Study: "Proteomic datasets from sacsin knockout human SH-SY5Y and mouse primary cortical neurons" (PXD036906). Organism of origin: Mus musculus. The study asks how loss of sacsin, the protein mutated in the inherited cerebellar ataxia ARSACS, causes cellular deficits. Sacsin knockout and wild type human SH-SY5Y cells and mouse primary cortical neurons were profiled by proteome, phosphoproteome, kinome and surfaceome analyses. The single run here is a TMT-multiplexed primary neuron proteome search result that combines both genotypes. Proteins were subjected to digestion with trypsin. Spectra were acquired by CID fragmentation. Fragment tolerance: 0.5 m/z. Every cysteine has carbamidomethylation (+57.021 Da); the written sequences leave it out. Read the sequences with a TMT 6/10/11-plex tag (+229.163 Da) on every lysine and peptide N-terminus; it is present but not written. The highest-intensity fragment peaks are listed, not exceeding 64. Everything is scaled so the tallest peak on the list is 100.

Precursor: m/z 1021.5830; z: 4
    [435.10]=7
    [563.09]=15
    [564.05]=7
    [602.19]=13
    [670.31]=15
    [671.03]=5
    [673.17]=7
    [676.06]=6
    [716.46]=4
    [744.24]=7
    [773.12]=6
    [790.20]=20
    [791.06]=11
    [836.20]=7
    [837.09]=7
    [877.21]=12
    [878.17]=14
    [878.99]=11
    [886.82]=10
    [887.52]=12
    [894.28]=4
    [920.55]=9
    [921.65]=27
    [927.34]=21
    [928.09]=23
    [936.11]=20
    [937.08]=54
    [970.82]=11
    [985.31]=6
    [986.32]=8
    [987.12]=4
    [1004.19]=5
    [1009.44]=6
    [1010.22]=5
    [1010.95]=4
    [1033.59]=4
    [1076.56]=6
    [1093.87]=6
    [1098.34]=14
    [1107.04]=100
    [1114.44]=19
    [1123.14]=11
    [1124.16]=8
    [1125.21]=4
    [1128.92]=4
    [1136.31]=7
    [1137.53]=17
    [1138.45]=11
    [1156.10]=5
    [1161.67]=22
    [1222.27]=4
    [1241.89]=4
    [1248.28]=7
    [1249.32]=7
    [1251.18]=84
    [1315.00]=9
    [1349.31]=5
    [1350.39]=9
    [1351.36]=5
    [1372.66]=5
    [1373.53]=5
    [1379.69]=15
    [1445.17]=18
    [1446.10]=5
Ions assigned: y3 +PEK = 602.19 | y18^2+ = 1107.04 | y19^2+ +V = 1156.10 | b9^2+ = 670.31 | b29^3+ = 1161.67 | b10-NH3 = 1379.69
Proposed sequence: GAKPPSVEDGFQTVPLITPLEVNHLQLAAPEK (90%)
Molecular formula: C178[13C]12H307N42[15N]3O53; Calculated mass: 4082.3025 Da; Matched intensity: 21%; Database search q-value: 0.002; Stretches of unproven order: G1-D9, G10-T13, P15-A29, P30-K32